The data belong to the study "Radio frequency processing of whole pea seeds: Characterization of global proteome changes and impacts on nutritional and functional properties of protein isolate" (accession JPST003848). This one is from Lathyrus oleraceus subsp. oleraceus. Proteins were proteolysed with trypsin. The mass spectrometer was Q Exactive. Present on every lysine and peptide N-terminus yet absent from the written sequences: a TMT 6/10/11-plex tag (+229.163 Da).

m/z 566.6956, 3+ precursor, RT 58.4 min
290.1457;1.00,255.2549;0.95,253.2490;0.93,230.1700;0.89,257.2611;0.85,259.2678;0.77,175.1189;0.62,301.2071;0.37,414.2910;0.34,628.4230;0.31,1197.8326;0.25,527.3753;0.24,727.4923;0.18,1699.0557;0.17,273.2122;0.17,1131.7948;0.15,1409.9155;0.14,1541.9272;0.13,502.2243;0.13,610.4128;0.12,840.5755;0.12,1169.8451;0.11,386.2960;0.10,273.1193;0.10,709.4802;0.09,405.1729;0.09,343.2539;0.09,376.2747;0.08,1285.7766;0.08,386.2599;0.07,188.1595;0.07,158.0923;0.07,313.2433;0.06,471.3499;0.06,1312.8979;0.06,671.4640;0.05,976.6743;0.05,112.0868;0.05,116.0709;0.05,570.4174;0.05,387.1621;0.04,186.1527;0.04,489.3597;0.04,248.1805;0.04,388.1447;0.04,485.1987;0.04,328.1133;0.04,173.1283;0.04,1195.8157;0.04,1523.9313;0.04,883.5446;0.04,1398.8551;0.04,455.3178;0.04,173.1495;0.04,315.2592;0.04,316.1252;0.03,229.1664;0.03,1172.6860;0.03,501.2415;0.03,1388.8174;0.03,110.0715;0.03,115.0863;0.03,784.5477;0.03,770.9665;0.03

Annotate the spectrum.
{"175.1189": "y1", "290.1457": "y2", "501.2415": "y4", "301.2071": "b1", "414.2910": "b2", "527.3753": "b3", "628.4230": "b4", "727.4923": "b5", "840.5755": "b6", "1197.8326": "b7", "158.0923": "y1-17", "273.1193": "y2-17", "387.1621": "y3-17", "610.4128": "b4-18", "709.4802": "b5-18", "273.2122": "a1", "386.2960": "a2", "1169.8451": "a7", "570.4174": "int(VLK)", "671.4640": "int(TVLK)", "112.0868": "imm. R-17", "230.1700": "tag ion"}

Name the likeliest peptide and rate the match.
AILTVLKPNDR (99%)

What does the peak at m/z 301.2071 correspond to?
Peak m/z 301.2071 -> b1: the first residue (A), charge 1+.

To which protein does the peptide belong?
Cupin type-1 domain-containing protein (KIW84_050650, A0A9D5AEW2, Pisum sativum), residues 104 to 114 (not unique: other genes encoding it, 3).